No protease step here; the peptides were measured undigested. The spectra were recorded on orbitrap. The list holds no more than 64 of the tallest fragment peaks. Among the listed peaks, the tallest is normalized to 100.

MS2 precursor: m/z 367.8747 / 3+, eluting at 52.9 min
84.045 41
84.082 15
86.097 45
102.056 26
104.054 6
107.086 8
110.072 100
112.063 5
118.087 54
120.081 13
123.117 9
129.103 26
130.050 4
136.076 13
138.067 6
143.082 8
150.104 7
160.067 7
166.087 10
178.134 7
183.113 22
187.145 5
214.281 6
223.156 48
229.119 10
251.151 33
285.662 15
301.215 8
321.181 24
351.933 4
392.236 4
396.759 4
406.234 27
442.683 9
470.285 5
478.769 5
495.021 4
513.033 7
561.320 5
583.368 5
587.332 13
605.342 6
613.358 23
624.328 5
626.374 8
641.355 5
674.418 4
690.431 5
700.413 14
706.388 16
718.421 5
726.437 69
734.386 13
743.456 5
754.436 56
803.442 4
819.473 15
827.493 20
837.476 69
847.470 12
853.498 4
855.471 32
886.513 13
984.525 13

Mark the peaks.
y1	118.087
b2	251.151
b4(2+)	285.662
b5	641.355
b5(2+)	321.181
b6	754.436
b8	984.525
y2-H2O	229.119
b5-NH3	624.328
b7-H2O	837.476
a2	223.156
a5	613.358
imm. E-H2O	84.045
imm. L/I	86.097
imm. E	102.056
imm. H	110.072
imm. Y	136.076

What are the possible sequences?
* HLYRALTEV (confidence 0.99)